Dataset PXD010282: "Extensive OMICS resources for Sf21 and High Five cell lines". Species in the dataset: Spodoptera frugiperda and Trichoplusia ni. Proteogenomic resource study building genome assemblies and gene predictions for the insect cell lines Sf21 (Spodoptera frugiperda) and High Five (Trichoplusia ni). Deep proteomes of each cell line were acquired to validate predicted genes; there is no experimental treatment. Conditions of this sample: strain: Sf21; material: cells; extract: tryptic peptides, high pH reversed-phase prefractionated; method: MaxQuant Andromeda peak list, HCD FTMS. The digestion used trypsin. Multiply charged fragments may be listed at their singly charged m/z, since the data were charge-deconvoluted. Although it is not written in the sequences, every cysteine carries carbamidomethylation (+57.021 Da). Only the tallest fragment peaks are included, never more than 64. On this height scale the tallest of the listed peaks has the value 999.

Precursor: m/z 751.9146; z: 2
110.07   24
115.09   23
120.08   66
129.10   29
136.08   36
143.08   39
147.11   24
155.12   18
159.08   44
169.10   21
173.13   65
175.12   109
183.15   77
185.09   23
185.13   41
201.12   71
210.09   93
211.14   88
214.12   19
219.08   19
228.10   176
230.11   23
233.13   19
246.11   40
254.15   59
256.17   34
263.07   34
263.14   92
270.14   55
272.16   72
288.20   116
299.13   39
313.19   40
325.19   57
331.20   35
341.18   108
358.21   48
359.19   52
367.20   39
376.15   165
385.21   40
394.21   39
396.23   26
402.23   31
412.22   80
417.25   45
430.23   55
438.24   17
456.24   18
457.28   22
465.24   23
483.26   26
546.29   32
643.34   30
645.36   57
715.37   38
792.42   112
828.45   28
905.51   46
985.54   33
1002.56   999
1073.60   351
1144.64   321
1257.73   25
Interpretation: ASSLAAPLFVEEIR
Probability correct: 99%
Mods: none
Formula: C68H111N17O21
Bonds covered: 12 of 13
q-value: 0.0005
Stretches of unproven order: A1-S2
Assigned peaks: 115.09 int. AA-CO | 120.08 imm F | 143.08 int. AA | 159.08 b2 | 169.10 int. AP | 173.13 int. SL-CO | 175.12 y1 | 183.15 int. PL-CO | 185.13 int. LA | 201.12 int. SL | 211.14 int. PL | 228.10 b3-H2O | 246.11 b3 | 254.15 int. SLA-H2O | 256.17 int. LAA | 272.16 int. SLA | 288.20 y2 | 331.20 a4 | 341.18 b4-H2O | 358.21 int. PLF | 359.19 b4 | 402.23 a5 | 412.22 b5-H2O | 417.25 y3 | 430.23 b5 | 457.28 int. PLFV | 483.26 b6-H2O | 546.29 y4 | 645.36 y5 | 715.37 int. PLFVEE | 792.42 y6 | 905.51 y7 | 985.54 y8-NH3 | 1002.56 y8 | 1073.60 y9 | 1144.64 y10 | 1257.73 y11